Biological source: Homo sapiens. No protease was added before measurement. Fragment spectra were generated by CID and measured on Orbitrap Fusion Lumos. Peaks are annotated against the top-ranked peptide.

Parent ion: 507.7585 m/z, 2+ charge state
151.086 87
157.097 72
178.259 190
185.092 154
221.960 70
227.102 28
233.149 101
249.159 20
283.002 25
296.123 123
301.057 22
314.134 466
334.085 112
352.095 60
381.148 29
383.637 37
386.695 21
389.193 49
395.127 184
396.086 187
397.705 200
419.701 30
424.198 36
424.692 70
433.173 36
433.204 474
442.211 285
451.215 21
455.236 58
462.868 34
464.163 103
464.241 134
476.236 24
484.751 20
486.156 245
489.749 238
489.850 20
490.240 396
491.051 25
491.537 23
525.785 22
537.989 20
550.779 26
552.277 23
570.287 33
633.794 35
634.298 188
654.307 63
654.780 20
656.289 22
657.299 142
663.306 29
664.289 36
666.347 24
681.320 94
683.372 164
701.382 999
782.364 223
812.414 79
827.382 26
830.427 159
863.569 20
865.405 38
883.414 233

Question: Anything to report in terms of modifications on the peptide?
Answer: No, nothing to report.

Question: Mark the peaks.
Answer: [(701.382, "y6+"), (433.204, "b8-H2O++"), (314.134, "b3+"), (442.211, "b8++"), (883.414, "b8+"), (782.364, "b7+"), (683.372, "y6-H2O+"), (830.427, "y7+"), (185.092, "b2+"), (464.241, "y8++"), (296.123, "b3-H2O+"), (233.149, "y2+"), (812.414, "y7-H2O+"), (157.097, "a2+"), (654.307, "b6+"), (455.236, "y8-H2O++"), (865.405, "b8-H2O+"), (570.287, "int(PKDQT)"), (227.102, "int(PE)"), (476.236, "y4+")]

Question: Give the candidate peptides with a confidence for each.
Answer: SPEPKDQTL, 0.99

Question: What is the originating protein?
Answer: 26S proteasome non-ATPase regulatory subunit 1 (PSMD1, Q99460), residues 315 to 323.

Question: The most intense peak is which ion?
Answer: The peak at m/z 701.382 is the ion y6+, which here means the last 6 residues (PKDQTL), charge 1+.

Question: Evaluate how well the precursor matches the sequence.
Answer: With a calculated m/z of 507.7587, the error comes to -0.5 ppm.

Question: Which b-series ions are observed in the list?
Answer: b2, b3, b6, b7 and b8.